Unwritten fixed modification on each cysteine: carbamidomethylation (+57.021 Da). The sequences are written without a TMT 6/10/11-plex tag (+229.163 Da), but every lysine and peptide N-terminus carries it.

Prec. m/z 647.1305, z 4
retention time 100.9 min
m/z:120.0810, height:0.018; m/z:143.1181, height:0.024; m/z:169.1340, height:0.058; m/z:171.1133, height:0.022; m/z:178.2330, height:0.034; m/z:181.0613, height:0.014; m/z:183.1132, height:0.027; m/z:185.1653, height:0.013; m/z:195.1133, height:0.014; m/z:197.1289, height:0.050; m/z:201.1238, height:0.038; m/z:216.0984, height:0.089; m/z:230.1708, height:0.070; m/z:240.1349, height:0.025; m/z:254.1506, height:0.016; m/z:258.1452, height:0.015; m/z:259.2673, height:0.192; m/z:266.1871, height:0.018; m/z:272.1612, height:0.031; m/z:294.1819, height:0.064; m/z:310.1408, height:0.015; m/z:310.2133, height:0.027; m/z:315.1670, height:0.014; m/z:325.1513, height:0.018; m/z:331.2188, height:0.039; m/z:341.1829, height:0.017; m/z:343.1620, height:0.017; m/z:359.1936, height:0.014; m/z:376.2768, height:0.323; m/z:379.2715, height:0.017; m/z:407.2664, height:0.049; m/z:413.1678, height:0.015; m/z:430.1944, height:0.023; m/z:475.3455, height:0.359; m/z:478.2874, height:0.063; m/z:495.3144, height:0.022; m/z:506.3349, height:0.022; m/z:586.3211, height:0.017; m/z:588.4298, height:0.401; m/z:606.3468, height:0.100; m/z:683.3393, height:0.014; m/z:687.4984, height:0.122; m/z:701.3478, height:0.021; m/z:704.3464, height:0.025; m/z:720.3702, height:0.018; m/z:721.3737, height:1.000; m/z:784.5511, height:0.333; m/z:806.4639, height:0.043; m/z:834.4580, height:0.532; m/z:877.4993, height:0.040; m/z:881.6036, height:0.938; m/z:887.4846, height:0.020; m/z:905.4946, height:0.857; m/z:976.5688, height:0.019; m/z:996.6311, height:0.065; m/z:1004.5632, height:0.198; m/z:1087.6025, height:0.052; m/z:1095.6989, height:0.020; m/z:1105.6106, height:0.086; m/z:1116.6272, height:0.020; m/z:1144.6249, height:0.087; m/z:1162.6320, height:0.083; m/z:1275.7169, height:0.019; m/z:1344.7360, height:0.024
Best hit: TFQDLAVTGLSQVDPPVLVK
ID confidence: confident
Formula: C113[13C]8H199N25[15N]2O34
Backbone bonds with an ion: 18 of 19
Protein: Uncharacterized metalloprotease YhfN (yhfN, P40769)
Residues: 377-396
Observed mass: 2584.493 Da
Peak assignments: immonium F 120.0810 | int(AV-CO) 143.1181 | int(PV-CO) 169.1340 | int(AV) 171.1133 | int(VT-H2O) 183.1132 | int(PP) 195.1133 | int(PV) 197.1289 | int(VT) 201.1238 | int(SQ) 216.0984 | whole tag 230.1708 | int(VTG-H2O) 240.1349 | int(AVT-H2O) 254.1506 | int(VTG) 258.1452 | int(AVT) 272.1612 | int(PPV) 294.1819 | int(DPP) 310.1408 | int(PVL) 310.2133 | int(SQV) 315.1670 | b1 331.2188 | int(QVD) 343.1620 | int(TGLS) 359.1936 | y1 376.2768 | int(PPVL) 407.2664 | int(SQVD) 430.1944 | y2 475.3455 | b2 478.2874 | int(PPVLV) 506.3349 | y3 588.4298 | b3 606.3468 | y4 687.4984 | b4-NH3 704.3464 | b4 721.3737 | y5 784.5511 | a5 806.4639 | b5 834.4580 | a6 877.4993 | y6 881.6036 | b6-H2O 887.4846 | b6 905.4946 | a7 976.5688 | y7 996.6311 | b7 1004.5632 | b8-H2O 1087.6025 | y8 1095.6989 | b8 1105.6106 | b9-H2O 1144.6249 | b9 1162.6320 | b10 1275.7169 | b11-H2O 1344.7360

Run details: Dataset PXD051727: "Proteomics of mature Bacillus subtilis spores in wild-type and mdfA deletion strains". The sample was obtained from Bacillus subtilis PY79. Sample details: strain: PY79; material: mature spores; extract: high pH reversed-phase peptide fraction; fraction: 6. Enzyme used for proteolysis: trypsin. The instrument used was Orbitrap Fusion.